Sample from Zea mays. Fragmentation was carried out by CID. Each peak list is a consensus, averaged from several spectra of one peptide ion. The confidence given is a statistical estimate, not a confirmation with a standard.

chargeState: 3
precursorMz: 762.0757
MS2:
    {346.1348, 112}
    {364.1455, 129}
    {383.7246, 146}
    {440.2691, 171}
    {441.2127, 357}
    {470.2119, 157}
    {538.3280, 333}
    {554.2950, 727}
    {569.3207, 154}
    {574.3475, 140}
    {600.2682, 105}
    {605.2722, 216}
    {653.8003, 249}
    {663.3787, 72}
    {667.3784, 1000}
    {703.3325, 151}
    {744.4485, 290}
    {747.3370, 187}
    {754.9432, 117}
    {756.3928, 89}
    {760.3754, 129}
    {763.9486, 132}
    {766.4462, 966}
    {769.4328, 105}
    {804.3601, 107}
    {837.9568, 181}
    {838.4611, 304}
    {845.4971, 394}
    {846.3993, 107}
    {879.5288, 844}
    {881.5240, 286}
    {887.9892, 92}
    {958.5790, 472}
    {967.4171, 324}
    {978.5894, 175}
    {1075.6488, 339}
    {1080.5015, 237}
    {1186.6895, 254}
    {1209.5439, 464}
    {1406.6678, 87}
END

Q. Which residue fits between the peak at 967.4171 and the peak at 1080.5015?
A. Gap 113.0844: leucine or isoleucine (L/I), residue mass 113.0841.

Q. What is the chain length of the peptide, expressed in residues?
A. 19 residues long.

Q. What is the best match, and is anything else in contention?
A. {"DFTFVHGYIEPVLVILHER": "confident, 99%"}

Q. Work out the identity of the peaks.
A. 441.2127: y3, 554.2950: y4, 667.3784: y5, 766.4462: y6, 383.7246: y6^2+, 879.5288: y7, 440.2691: y7^2+, 978.5894: y8, 1075.6488: y9, 538.3280: y9^2+, 769.4328: y13^2+, 837.9568: y14^2+, 364.1455: b3, 747.3370: b6, 804.3601: b7, 967.4171: b8, 1080.5015: b9, 1209.5439: b10, 605.2722: b10^2+, 653.8003: b11^2+, 703.3325: b12^2+, 1186.6895: y10-H2O, 346.1348: b3-H2O, 756.3928: p-NH3^3+, 838.4611: y14^2+ 13C

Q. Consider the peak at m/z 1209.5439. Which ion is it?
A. Peak m/z 1209.5439 -> b10: the first 10 residues (DFTFVHGYIE), charge 1+.

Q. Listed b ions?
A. b3, b6, b7, b8, b9, b10, b11 and b12.

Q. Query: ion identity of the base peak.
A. What appears at m/z 667.3784 is y5, namely the last 5 residues (ILHER), charge 1+.

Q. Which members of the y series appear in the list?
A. y3, y4, y5, y6, y7, y8, y9, y13 and y14.